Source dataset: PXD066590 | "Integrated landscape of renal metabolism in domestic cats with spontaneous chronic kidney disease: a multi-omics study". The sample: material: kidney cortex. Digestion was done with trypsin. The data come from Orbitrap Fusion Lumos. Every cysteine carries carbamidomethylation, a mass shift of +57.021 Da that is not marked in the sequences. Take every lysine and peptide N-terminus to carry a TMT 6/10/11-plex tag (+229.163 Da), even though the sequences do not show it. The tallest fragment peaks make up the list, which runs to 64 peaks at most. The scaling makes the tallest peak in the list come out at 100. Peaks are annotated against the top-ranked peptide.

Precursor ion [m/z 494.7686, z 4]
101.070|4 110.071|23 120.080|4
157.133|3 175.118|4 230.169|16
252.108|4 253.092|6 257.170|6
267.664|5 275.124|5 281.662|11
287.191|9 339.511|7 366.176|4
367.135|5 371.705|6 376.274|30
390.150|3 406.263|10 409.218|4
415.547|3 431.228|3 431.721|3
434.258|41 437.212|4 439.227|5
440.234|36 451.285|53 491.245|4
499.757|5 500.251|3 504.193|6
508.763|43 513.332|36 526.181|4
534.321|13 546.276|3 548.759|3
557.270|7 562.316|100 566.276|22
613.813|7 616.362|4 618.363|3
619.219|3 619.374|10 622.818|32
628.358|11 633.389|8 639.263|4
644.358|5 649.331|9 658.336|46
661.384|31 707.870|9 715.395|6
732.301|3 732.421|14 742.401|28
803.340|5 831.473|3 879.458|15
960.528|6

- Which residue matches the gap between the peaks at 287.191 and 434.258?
  Gap of 147.067 observed, consistent with residue mass 147.068 for phenylalanine (F).

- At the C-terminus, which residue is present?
  K, lysine.

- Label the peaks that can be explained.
  562.316 = b3 | 658.336 = y9++ | 508.763 = y6++ | 434.258 = b2 | 440.234 = y5++ | 513.332 = y2 | 622.818 = y8++ | 661.384 = b4 | 376.274 = y1 | 742.401 = y4 | 110.071 = imm(H) | 566.276 = y7++ | 230.169 = cleaved tag | 879.458 = y5 | 732.421 = b5 | 534.321 = a3 | 628.358 = y3 | 406.263 = a2 | 707.870 = y10++ | 287.191 = b1 | 649.331 = y9-H2O++ | 633.389 = a4 | 613.813 = y8-H2O++ | 339.511 = y6+++ | 557.270 = y7-H2O++ | 504.193 = internal DHHN | 371.705 = y4++ | 960.528 = b7 | 715.395 = b5-NH3 | 257.170 = y2++ | 253.092 = internal DH | 275.124 = internal HH | 439.227 = y9+++ | 499.757 = y6-H2O++ | 367.135 = internal HND | 644.358 = b4-NH3 | 366.176 = internal LDH | 437.212 = internal ALDH | 101.070 = imm(Q) | 120.080 = imm(F) | 252.108 = internal HN | 415.547 = y8+++ | 390.150 = internal DHH | 500.251 = y6-NH3++ | 431.228 = y5-H2O++ | 431.721 = y5-NH3++

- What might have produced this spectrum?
  * GFQVALDHHNDHK 99%